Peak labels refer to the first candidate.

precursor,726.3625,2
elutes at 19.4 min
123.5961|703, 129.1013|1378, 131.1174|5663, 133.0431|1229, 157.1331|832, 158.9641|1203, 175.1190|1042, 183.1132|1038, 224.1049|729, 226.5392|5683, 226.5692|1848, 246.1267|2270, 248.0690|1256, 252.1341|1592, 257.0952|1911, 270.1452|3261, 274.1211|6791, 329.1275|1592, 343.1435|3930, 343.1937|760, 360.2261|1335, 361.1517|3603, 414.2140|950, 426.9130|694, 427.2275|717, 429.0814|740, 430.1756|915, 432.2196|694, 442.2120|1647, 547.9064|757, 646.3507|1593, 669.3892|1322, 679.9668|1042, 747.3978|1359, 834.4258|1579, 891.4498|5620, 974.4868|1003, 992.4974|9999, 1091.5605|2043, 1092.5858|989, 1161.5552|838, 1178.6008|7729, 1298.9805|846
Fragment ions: y3 at 360.2261, y6 at 646.3507, y7 at 747.3978, y8 at 834.4258, y9 at 891.4498, y10 at 992.4974, y11 at 1091.5605, y12 at 1178.6008, b2 at 274.1211, b3 at 361.1517, y1-H2O at 129.1013, y3-NH3 at 343.1937, y10-H2O at 974.4868, y12-NH3 at 1161.5552, b3-H2O at 343.1435, b4-H2O at 442.2120, a2 at 246.1267, int. C[+57.0215]S at 248.0690, immonium C(cam) at 133.0431
Peptide: LC[+57.0215]SVTGSTSAQNVK, probability 99%
Chemical formula: C58H102N18O23S
Theoretical neutral mass: 1450.7086 Da
Explained intensity: 60%
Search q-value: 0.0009
Measured neutral mass: 1450.710 Da
Order not fixed by the main ion series: L1-C2, S9-Q11, N12-K14

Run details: Experimental condition: material: tomb wall material. Proteins were proteolysed with trypsin. Instrument: Orbitrap Exploris 480 (fragmentation by HCD).